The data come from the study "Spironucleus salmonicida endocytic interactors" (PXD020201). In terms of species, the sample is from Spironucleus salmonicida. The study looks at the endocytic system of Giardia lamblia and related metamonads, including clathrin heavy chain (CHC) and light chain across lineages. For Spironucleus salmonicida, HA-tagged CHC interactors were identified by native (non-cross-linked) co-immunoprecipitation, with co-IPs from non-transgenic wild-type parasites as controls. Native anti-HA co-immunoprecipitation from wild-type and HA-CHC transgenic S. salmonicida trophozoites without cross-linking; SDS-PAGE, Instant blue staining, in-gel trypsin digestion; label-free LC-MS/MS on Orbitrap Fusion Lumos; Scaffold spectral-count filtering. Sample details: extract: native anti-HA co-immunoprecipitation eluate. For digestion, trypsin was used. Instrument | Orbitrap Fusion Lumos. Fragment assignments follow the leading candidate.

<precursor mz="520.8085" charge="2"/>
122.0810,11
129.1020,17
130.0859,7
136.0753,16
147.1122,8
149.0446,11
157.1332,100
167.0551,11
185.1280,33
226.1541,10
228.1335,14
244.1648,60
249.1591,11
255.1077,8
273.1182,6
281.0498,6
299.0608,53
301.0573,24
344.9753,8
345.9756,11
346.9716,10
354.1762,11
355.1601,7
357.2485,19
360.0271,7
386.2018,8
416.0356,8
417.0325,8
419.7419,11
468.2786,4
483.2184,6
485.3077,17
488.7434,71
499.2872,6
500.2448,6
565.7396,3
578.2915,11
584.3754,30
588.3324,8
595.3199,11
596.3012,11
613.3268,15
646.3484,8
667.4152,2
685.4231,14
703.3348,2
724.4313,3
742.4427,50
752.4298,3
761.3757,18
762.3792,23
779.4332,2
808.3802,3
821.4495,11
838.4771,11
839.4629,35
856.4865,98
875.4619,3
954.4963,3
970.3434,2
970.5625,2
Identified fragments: 147.11 = y1 +K | 244.16 = y2 +P | 357.25 = y3 +L | 485.31 = y4 +Q | 584.38 = y5 +V | 685.42 = y6 +T | 742.44 = y7 +G | 856.49 = y8 +N | 185.13 = b2 +AL | 129.10 = y1-H2O | 130.09 = y1-NH3 | 226.15 = y2-H2O | 468.28 = y4-NH3 | 667.42 = y6-H2O | 724.43 = y7-H2O | 838.48 = y8-H2O | 839.46 = y8-NH3 | 419.74 = y8-H2O 2+ | 779.43 = b8-H2O | 157.13 = a2 | 228.13 = int(LN) | 255.11 = int(NGT-H2O) | 273.12 = int(NGT) | 386.20 = int(LNGT)
Candidates:
1) ALNGTVQLPK	very strong
Calculated monoisotopic mass: 1039.6026 Da
Share of listed intensity explained: 56%
Bonds covered: 8 of 9
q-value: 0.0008
Protein: Serine/threonine-protein phosphatase (SS50377_10382, V6M6Y8)
Precursor neutral mass: 1039.602 Da